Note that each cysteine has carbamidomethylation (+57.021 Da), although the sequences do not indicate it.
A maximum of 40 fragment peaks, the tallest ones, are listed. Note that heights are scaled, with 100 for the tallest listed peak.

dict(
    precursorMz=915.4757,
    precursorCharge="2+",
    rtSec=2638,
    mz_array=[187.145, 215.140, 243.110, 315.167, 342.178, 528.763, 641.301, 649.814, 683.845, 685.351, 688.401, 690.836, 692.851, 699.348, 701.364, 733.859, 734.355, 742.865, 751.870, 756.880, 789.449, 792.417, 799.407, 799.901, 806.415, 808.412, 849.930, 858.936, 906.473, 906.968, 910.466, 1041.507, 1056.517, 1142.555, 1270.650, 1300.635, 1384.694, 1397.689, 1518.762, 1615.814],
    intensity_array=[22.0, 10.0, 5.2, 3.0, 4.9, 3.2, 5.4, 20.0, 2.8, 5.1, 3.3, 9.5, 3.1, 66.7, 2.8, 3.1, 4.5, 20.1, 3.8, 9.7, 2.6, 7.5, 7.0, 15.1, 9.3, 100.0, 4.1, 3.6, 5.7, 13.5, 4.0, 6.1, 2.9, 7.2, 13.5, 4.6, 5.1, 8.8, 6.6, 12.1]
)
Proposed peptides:
  TLPPSREEMTKNQVSL	0.99
Elemental formula: C77H132N22O27S
Mass error: +0.8 ppm
Precursor neutral mass: 1828.937 Da
Assigned peaks:
688.401 → y6
789.449 → y7
1518.762 → y13
1615.814 → y14
808.412 → y14++
215.140 → b2
910.466 → b8
1041.507 → b9
1142.555 → b10
1270.650 → b11
1384.694 → b12
692.851 → b12++
756.880 → b13++
806.415 → b14++
849.930 → b15++
799.407 → y14-H2O++
799.901 → y14-NH3++
683.845 → b12-H2O++
187.145 → a2
906.473 → parent-H2O++
906.968 → parent-NH3++
243.110 → NQ internal
315.167 → QVS internal
342.178 → NQV internal

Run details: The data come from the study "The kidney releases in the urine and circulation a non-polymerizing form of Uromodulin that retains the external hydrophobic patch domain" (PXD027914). The sample originates from Homo sapiens. The sample: method: Orbitrap Fusion Lumos, chymotrypsin digest, EThcD. Peptides were produced with chymotrypsin as the protease. Dissociation method: HCD.